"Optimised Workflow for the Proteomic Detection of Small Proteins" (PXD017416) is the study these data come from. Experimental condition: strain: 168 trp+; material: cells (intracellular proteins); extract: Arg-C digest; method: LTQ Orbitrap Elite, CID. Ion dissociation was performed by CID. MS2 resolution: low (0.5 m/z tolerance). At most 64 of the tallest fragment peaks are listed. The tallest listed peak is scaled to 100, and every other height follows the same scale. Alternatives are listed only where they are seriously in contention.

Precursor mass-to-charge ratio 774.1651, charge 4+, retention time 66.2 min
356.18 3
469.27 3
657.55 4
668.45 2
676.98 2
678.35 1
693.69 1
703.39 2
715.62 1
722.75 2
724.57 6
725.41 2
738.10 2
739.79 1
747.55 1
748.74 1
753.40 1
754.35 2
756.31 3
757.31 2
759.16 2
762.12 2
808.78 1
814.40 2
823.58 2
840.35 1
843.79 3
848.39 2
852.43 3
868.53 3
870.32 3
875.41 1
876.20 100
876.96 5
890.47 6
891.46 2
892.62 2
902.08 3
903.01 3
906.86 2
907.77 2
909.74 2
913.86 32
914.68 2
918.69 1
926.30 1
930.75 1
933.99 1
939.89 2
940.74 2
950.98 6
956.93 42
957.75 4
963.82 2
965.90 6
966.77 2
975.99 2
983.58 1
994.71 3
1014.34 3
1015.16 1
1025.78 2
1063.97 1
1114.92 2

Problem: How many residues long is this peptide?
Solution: The peptide is 29 residues long.

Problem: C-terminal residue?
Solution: It is arginine (R).

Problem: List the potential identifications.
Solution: LLEIPSDVTVTLNDNNTVAVKGPKGELTR
Match confidence: very high

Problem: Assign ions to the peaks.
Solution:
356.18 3 b3
469.27 3 b4
657.55 4 unknown
668.45 2 unknown
676.98 2 unknown
678.35 1 unknown
693.69 1 unknown
703.39 2 unknown
715.62 1 unknown
722.75 2 unknown
724.57 6 unknown
725.41 2 unknown
738.10 2 unknown
739.79 1 unknown
747.55 1 unknown
748.74 1 unknown
753.40 1 unknown
754.35 2 unknown
756.31 3 unknown
757.31 2 unknown
759.16 2 unknown
762.12 2 unknown
808.78 1 unknown
814.40 2 unknown
823.58 2 unknown
840.35 1 unknown
843.79 3 unknown
848.39 2 unknown
852.43 3 unknown
868.53 3 unknown
870.32 3 unknown
875.41 1 unknown
876.20 100 y25+++
876.96 5 unknown
890.47 6 unknown
891.46 2 unknown
892.62 2 unknown
902.08 3 unknown
903.01 3 unknown
906.86 2 unknown
907.77 2 unknown
909.74 2 unknown
913.86 32 y26+++
914.68 2 unknown
918.69 1 unknown
926.30 1 unknown
930.75 1 unknown
933.99 1 unknown
939.89 2 unknown
940.74 2 unknown
950.98 6 unknown
956.93 42 y27+++
957.75 4 unknown
963.82 2 y18++
965.90 6 unknown
966.77 2 unknown
975.99 2 unknown
983.58 1 unknown
994.71 3 unknown
1014.34 3 y19++
1015.16 1 unknown
1025.78 2 unknown
1063.97 1 unknown
1114.92 2 unknown

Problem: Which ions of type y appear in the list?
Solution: y18, y19, y25, y26 and y27.

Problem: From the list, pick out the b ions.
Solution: b3 and b4.

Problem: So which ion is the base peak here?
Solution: That's y25+++ at m/z 876.20, in other words the last 25 residues (PSDVTVTLNDNNTVAVKGPKGELTR), charge 3+.